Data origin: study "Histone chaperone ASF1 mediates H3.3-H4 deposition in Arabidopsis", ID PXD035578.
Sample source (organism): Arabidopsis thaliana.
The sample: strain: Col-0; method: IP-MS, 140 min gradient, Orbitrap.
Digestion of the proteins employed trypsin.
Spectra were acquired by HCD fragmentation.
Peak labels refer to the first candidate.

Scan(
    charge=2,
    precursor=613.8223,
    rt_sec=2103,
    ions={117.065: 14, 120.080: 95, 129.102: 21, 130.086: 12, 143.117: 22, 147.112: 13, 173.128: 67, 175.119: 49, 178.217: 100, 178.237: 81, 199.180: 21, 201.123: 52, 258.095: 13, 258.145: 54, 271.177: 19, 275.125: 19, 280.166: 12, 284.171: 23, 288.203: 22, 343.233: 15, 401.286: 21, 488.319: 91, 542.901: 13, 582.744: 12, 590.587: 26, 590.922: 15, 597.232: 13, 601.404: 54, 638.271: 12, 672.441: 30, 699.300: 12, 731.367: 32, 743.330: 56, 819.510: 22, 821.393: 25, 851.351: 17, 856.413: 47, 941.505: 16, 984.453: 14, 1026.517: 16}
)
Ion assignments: 147.11 is y1, 284.17 is y2, 743.33 is y7, 856.41 is y8, 1026.52 is y10, 201.12 is b2, 258.15 is b3, 129.10 is y1-H2O, 130.09 is y1-NH3, 173.13 is a2
Top candidate: SLGILGGTDEHK
ID confidence: 99%
Other possibilities: none found
Modified residues: none | Formula: C52H87N15O19 | Theoretical neutral mass: 1225.6303 Da | Precursor error: -0.2 ppm | Precursor neutral mass: 1225.630 Da